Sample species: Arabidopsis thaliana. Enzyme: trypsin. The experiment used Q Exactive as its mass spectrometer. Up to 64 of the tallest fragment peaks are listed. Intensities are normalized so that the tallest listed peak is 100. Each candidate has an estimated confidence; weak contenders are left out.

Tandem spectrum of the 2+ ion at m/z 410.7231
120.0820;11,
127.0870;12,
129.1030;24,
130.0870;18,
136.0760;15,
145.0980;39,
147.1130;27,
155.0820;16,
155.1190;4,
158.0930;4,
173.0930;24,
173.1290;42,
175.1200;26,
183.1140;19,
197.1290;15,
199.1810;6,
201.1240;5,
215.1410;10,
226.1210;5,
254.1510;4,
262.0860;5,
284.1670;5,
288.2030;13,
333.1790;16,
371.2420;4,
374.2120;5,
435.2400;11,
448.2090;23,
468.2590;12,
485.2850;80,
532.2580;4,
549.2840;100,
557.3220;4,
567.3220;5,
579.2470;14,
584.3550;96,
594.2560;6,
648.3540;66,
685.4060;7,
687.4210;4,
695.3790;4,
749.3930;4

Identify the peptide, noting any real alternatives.
ATVNM[+15.9949]LR
P(correct): 99%
Next best: none

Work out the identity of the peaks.
m/z 549.2840: y4
m/z 584.3550: y5-CH4SO
m/z 485.2850: y4-CH4SO
m/z 648.3540: y5
m/z 145.0980: a2
m/z 175.1200: y1
m/z 173.0930: b2
m/z 155.0820: b2-H2O
m/z 288.2030: y2
m/z 435.2400: y3
m/z 685.4060: y6-CH4SO
m/z 532.2580: y4-NH3
m/z 371.2420: y3-CH4SO
m/z 254.1510: b3-H2O
m/z 158.0930: y1-NH3

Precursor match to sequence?
Referenced to the computed m/z of 410.7209, the error is +5.3 ppm.

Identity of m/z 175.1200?
The m/z 175.1200 peak is y1, meaning the last residue (R), charge 1+.

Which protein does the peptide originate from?
Large ribosomal subunit protein uL30x (RPL7C, P60039), residues 122 to 128 (not unique: other genes encoding it, 1).

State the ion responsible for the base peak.
m/z: 549.2840 | Ion: y4 | Description: the last 4 residues (NMLR), charge 1+